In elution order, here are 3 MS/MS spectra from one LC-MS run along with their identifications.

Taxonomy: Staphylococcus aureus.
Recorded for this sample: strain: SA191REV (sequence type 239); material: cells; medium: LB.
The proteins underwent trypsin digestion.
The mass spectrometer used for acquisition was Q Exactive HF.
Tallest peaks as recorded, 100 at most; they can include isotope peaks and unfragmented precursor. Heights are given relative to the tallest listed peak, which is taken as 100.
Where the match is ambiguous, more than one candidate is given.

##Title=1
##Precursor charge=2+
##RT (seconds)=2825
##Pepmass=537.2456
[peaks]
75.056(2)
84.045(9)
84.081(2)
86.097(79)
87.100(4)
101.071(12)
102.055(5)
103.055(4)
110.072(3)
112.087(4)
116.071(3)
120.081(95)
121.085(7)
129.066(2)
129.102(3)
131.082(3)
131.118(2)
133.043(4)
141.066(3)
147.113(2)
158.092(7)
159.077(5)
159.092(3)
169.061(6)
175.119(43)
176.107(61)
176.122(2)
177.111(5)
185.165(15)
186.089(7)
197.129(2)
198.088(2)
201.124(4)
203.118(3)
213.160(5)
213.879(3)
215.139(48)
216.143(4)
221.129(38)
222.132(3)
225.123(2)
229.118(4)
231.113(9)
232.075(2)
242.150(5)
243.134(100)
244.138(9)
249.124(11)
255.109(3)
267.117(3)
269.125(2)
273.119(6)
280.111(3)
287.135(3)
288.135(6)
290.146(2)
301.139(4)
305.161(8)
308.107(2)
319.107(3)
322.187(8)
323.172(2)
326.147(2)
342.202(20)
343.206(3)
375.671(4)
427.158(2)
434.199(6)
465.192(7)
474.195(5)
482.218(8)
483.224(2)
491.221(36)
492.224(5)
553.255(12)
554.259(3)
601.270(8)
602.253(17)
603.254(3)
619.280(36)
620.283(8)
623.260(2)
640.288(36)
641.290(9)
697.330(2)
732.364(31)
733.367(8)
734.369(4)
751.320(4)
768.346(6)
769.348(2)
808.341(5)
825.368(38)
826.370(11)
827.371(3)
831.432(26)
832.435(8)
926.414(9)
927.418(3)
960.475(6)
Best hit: FTGQSAC[Carbamidomethyl]FR
Probability: 99%
Other candidates: none
Modifications: carbamidomethylation on C7
Intensity explained: 41%
Bond coverage: 8 of 8
From protein: Serine--tRNA ligase (serS, P61083)
Peak annotations: 120.08 = imm F, 175.12 = y1+, 221.13 = a2+, 825.37 = y7+, 640.29 = y5+, 101.07 = imm Q, 553.26 = y4+, 826.37 = y7+ M+1, 249.12 = b2+, 84.05 = imm Q-NH3, 231.11 = b2-H2O+, 926.41 = y8+, 641.29 = y5+ M+1, 482.22 = y3+, 322.19 = y2+, 305.16 = y2-NH3+, 158.09 = y1-NH3+, 465.19 = y3-NH3+, 121.09 = imm F M+1, 288.14 = b3-H2O+, 273.12 = internal GQS, 434.20 = b4+, 768.35 = y6+, 808.34 = y7-NH3+, 375.67 = y6-H2O++, 133.04 = imm C(cam), 112.09 = imm R-NH3, 751.32 = y6-NH3+, 222.13 = a2+ M+1, 554.26 = y4+ M+1, 287.14 = internal TGQ, 827.37 = y7+ M+2, 927.42 = y8+ M+1, 319.11 = internal SAC[Carbamidomethyl], 255.11 = internal GQS-H2O, 176.12 = y1+ M+1, 769.35 = y6+ M+1, 483.22 = y3+ M+1, 623.26 = y5-NH3+, 269.13 = internal TGQ-H2O
Likely co-fragmented peptide: IEVIQGGSDR (2+, m/z 537.28): 243.13 = b2+, 290.15 = y2+, 342.20 = b3+, 491.22 = y5+, 619.28 = y6+, 732.36 = y7+, 831.43 = y8+, 960.48 = y9+

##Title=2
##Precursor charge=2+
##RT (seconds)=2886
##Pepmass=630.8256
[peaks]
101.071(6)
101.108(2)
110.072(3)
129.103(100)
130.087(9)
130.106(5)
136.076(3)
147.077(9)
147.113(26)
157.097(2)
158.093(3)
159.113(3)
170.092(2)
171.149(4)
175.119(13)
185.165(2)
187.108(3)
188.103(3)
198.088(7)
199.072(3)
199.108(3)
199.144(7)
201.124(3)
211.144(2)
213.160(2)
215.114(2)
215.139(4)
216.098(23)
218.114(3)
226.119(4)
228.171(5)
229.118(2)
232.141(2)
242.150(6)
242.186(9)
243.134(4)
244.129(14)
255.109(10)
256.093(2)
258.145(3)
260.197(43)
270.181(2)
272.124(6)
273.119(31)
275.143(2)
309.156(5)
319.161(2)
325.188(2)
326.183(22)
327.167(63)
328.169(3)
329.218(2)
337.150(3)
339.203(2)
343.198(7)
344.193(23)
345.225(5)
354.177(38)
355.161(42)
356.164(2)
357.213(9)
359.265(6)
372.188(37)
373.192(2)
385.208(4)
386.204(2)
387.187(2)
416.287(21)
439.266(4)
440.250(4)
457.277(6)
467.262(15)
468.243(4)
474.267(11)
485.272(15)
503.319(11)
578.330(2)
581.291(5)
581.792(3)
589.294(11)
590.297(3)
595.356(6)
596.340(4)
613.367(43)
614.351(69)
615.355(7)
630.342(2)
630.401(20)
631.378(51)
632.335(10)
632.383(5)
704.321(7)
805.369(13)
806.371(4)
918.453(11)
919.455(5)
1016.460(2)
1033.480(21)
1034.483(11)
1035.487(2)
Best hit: VKDLTDDELGR
Probability: 90%
Other candidates: none
Modifications: none
Intensity explained: 14%
Bond coverage: 10 of 10
From protein: Small ribosomal subunit protein uS13 (rpsM, P66387)
Peak annotations: 1033.48 = y9+, 175.12 = y1+, 805.37 = y7+, 474.27 = y4+, 918.45 = y8+, 1034.48 = y9+ M+1, 589.29 = y5+, 704.32 = y6+, 343.20 = b3+, 919.46 = y8+ M+1, 345.23 = y3+, 228.17 = b2+, 581.29 = y10++, 806.37 = y7+ M+1, 158.09 = y1-NH3+, 590.30 = y5+ M+1, 581.79 = y10++ M+1, 211.14 = b2-NH3+, 1035.49 = y9+ M+2, 232.14 = y2+, 1016.46 = y9-NH3+, 101.11 = imm K, 215.11 = y2-NH3+, 325.19 = b3-H2O+

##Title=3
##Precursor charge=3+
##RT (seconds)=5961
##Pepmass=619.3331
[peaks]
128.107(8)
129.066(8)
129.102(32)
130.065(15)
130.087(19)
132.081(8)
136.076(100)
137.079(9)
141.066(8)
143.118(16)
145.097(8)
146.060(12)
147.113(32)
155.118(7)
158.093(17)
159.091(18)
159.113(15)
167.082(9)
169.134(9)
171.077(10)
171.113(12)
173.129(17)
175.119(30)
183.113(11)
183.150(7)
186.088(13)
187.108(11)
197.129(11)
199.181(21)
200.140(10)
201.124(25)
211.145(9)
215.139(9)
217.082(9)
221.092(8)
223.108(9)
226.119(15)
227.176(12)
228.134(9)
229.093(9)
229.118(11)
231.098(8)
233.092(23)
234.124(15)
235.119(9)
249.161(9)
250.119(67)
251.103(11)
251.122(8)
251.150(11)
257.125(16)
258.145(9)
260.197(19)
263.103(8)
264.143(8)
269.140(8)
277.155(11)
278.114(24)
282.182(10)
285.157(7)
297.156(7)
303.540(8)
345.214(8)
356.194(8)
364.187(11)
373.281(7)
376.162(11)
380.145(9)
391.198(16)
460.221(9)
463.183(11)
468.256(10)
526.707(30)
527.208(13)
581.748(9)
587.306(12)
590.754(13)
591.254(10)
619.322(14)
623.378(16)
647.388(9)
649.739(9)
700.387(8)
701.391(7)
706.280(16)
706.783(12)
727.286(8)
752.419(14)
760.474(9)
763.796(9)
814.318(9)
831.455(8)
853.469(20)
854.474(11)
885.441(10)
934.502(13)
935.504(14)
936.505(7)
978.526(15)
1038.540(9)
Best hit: NYLSVAGLNATESYLLK
Probability: 99%
Other candidates: none
Modifications: none
Intensity explained: 34%
Bond coverage: 9 of 16
Peak annotations: 136.08 = imm Y, 250.12 = a2+, 147.11 = y1+, 129.10 = y1-H2O+, 278.11 = b2+, 853.47 = y7+, 260.20 = y2+, 130.09 = y1-NH3+, 391.20 = b3+, 623.38 = y5+, 752.42 = y6+, 364.19 = internal YLS, 854.47 = y7+ M+1, 1038.54 = y9+, 460.22 = b4-H2O+, 258.15 = internal SVA, 380.15 = internal ESY, 137.08 = imm Y M+1, 228.13 = internal VAG, 251.12 = a2+ M+1, 356.19 = internal AGLN, 373.28 = y3+, 285.16 = internal GLN